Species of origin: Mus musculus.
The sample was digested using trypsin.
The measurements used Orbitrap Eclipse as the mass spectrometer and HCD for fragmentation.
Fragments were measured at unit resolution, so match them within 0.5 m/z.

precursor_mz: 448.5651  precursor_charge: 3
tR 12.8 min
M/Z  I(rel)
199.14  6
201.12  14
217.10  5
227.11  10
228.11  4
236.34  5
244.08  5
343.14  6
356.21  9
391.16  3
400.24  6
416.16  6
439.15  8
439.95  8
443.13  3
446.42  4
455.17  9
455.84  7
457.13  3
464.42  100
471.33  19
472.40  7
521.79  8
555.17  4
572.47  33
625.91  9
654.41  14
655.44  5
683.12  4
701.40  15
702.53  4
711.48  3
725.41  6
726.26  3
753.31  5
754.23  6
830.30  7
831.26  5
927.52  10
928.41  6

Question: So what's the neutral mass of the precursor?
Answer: Take the m/z, subtract 1.00728, multiply what remains by 3, and you get 1342.673 Da.

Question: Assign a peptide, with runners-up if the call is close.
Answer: TVTDPEETPARK
Conf.: confident

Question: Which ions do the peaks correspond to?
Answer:
201.12 b2
236.34 y4++
356.21 y3-H2O
455.17 y8-H2O++
464.42 y8++
471.33 y4
472.40 y4 isotope
572.47 y10++ or y5
701.40 y6
702.53 y6 isotope
830.30 y7
927.52 y8
928.41 y8 isotope